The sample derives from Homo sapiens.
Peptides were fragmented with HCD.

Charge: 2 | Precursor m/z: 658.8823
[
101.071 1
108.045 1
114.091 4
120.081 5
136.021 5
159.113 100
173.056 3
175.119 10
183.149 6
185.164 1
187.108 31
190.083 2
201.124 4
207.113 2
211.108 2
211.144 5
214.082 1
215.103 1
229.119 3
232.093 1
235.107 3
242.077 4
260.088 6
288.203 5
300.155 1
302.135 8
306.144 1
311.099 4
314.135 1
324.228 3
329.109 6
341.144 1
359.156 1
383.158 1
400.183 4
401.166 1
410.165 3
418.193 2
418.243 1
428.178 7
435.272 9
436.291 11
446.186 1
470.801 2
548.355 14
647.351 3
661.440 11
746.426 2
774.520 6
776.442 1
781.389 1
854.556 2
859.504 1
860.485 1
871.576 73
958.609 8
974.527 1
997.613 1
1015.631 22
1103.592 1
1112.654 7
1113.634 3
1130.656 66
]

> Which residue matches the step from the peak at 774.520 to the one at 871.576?
Gap of 97.056 observed, consistent with residue mass 97.053 for proline (P).

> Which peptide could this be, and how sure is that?
* SVDGSPLLLFLR, 99%

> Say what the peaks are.
imm F at 120.081, a(2) at 159.113, int(DG) at 173.056, y(1) at 175.119, int(PL-CO) at 183.149, b(2) at 187.108, int(PL) at 211.144, int(VD) at 215.103, int(DGS-H2O) at 242.077, int(DGS) at 260.088, y(2) at 288.203, b(3) at 302.135, int(PLL) at 324.228, b(4)-H2O at 341.144, b(4) at 359.156, a(5) at 418.193, y(3)-NH3 at 418.243, b(5)-H2O at 428.178, y(3) at 435.272, y(7)++ at 436.291, b(5) at 446.186, y(8)-H2O++ at 470.801, y(4) at 548.355, y(5) at 661.440, y(6) at 774.520, y(7)-NH3 at 854.556, y(7) at 871.576, y(8) at 958.609, y(9)-H2O at 997.613, y(9) at 1015.631, y(10)-H2O at 1112.654, y(10)-NH3 at 1113.634, y(10) at 1130.656

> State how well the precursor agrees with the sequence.
The m/z should be 658.8823 in theory, so the error is 0.0 ppm.